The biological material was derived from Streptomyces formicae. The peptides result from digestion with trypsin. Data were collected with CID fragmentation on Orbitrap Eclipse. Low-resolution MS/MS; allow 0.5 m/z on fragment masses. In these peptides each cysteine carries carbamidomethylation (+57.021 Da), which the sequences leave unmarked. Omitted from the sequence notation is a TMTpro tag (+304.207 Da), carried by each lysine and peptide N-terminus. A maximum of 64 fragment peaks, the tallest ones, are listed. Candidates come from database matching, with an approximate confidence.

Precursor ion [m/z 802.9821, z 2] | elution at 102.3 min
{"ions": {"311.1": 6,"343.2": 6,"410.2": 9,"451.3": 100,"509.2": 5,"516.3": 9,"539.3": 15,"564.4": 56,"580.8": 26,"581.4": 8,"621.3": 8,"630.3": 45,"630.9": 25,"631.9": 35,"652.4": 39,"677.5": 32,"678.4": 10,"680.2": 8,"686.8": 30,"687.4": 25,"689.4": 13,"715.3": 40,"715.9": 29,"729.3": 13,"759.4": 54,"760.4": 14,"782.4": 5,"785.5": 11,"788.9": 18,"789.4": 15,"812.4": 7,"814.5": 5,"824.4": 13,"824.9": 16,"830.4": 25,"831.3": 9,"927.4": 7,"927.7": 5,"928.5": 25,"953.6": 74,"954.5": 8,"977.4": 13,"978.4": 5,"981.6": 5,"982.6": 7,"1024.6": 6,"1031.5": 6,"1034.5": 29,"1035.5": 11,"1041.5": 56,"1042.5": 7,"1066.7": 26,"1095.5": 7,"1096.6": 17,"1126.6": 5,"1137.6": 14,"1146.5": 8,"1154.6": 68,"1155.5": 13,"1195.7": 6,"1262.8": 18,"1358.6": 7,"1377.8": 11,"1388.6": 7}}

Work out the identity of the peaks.
y1 +K 451.3 | y2 +L 564.4 | y3 +L 677.5 | y4 +M[+15.9949] 824.4 | y5 +E 953.6 | y6 +A 1024.6 | y7 +L 1137.6 | b2 +YL 581.4 | b3 +A 652.4 | b5 +EM[+15.9949] 928.5 | b6 +L 1041.5 | b7 +L 1154.6 | a7 1126.6 | y3 M+1 678.4 | y5 M+1 954.5 | b6 M+1 1042.5 | b7 M+1 1155.5

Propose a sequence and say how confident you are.
1. YLAEM[+15.9949]LLK [almost certain]